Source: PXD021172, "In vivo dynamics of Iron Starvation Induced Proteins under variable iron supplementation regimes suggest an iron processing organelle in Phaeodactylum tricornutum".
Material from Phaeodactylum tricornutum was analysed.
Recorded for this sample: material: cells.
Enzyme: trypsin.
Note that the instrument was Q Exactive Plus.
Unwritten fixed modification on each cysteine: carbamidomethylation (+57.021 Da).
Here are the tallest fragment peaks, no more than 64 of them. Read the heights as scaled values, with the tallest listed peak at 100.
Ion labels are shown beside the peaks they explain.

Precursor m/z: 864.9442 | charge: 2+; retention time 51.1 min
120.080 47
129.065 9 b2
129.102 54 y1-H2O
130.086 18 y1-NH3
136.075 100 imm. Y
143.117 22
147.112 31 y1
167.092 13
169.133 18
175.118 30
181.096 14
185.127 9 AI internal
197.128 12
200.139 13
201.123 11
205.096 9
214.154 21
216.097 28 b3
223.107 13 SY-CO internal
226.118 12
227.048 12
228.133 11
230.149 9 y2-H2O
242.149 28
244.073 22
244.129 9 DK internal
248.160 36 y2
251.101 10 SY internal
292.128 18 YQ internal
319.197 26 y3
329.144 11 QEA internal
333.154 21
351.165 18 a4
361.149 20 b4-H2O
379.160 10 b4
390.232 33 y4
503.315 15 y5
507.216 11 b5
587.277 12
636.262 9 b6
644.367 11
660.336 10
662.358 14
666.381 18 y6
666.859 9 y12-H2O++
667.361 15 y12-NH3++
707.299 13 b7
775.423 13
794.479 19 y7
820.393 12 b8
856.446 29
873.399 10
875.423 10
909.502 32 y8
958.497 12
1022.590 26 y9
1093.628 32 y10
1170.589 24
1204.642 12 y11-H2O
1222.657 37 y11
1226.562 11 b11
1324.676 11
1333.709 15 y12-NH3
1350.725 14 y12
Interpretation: AGSYQEAIDKYLAATK
Est. probability: 99%
Mods: none; Formula: C77H121N19O26; Monoisotopic mass: 1727.8730 Da; Precursor mass error: +0.5 ppm; Share of listed intensity explained: 62%; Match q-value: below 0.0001; Source protein: Uncharacterized protein (PTTT1_LOCUS17549, A0A8J9X3T6); Species: Phaeodactylum tricornutum; Observed mass: 1727.874 Da; Order not fixed by the main ion series: A1-G2